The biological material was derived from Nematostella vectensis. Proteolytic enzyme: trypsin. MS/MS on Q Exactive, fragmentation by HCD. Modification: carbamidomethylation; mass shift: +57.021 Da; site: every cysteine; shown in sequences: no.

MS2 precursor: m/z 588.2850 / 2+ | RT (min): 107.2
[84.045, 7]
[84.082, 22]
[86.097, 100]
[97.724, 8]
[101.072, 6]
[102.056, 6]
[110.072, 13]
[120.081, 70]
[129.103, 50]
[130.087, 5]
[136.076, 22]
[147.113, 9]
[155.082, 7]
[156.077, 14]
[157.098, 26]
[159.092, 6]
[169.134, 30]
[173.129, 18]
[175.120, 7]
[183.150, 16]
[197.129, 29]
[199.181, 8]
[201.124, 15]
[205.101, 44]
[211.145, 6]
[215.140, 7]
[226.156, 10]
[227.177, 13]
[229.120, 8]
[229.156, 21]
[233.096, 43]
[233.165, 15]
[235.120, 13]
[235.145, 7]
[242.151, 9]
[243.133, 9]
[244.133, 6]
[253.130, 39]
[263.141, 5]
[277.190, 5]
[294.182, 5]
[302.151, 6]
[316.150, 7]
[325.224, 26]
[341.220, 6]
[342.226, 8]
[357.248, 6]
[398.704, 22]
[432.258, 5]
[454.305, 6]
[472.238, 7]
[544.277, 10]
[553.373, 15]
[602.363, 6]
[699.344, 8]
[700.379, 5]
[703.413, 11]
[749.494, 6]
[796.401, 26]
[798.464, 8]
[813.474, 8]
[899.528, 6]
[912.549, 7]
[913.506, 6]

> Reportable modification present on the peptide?
None.

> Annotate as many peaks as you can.
mz,ion
156.077,y1
253.130,y2
699.344,y6
796.401,y7
398.704,y7++
472.238,y8++
233.096,b2
235.120,y2-H2O
205.101,a2
302.151,int. FPG
544.277,int. PGFIE
84.045,E-H2O immonium
86.097,L/I immonium
102.056,E immonium
110.072,H immonium
120.081,F immonium

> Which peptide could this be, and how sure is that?
TMFPGFIEPH [0.99]

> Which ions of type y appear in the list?
y1, y2, y6, y7 and y8.

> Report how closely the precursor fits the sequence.
The theoretical m/z is 588.2813, which gives an error of +6.2 ppm.